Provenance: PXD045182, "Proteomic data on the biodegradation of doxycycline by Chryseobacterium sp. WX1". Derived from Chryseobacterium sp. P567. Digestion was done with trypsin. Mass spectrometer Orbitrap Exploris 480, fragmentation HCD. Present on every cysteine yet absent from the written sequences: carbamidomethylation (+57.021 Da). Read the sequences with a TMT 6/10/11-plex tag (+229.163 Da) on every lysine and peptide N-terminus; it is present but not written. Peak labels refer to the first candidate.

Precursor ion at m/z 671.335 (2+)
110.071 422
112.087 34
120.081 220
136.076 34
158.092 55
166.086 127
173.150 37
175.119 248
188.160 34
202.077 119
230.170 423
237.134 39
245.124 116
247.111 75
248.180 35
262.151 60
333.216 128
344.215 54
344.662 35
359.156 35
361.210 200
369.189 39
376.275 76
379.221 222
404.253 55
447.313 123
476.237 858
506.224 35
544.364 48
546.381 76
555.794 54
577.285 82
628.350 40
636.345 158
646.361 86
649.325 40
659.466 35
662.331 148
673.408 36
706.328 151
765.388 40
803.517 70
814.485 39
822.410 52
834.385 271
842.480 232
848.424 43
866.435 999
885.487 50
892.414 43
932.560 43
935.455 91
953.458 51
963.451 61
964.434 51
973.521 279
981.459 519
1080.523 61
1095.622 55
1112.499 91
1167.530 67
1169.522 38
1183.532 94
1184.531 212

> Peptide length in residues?
It contains 9 residues.

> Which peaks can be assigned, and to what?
{"imm. R-NH3": 112.087, "imm. F": 120.081, "y(1)-NH3": 158.092, "y(1)": 175.119, "tag ion": 230.170, "y(2)-NH3": 245.124, "y(2)": 262.151, "a(1)": 333.216, "int. TEQ": 359.156, "b(1)": 361.210, "b(2)": 476.237, "int. TEQF": 506.224, "b(3)": 577.285, "y(5)": 636.345, "precursor-H2O 2+": 662.331, "b(4)": 706.328, "y(6)": 765.388, "b(5)": 834.385, "y(7)-H2O": 848.424, "y(7)": 866.435, "a(6)": 953.458, "b(6)-H2O": 963.451, "b(6)-NH3": 964.434, "b(6)": 981.459, "b(7)": 1080.523}

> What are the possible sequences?
  MN[Deamidated]TEQFVSR 99%

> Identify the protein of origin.
glycine dehydrogenase (aminomethyl-transferring) (gcvP, A0AAD0YVB1, Chryseobacterium indologenes), residues 1 to 9 (other genes whose proteins hold it: 1).

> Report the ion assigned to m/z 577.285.
The m/z 577.285 peak is b(3), meaning the first 3 residues (MNT), charge 1+.

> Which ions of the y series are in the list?
y1, y2, y5, y6 and y7.

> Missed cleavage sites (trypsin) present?
No, none.